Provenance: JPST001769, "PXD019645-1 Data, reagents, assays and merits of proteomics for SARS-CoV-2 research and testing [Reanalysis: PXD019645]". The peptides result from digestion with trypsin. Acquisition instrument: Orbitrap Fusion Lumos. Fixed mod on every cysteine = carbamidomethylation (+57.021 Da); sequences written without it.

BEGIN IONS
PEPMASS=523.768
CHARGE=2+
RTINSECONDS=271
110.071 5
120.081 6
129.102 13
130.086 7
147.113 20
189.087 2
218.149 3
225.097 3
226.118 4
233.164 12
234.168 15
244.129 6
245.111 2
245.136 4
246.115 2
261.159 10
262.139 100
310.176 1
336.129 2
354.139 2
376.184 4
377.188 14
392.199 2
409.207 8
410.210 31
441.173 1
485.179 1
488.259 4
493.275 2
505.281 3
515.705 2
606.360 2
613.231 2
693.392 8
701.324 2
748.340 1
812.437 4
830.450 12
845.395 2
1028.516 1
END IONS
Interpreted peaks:
147.113: y1
218.149: y2
493.275: y4
606.360: y5
693.392: y6
830.450: y7
354.139: b3
441.173: b4
701.324: b6
129.102: y1-18
130.086: y1-17
812.437: y7-18
336.129: b3-18
189.087: a2
110.071: imm(H)
120.081: imm(F)
Peptide: SEHSLFQAK, 99%
Formula: C46H71N13O15 | Monoisotopic mass: 1045.5193 Da | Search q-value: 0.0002 | Measured neutral mass: 1045.521 Da | Order taken from the database: S1-E2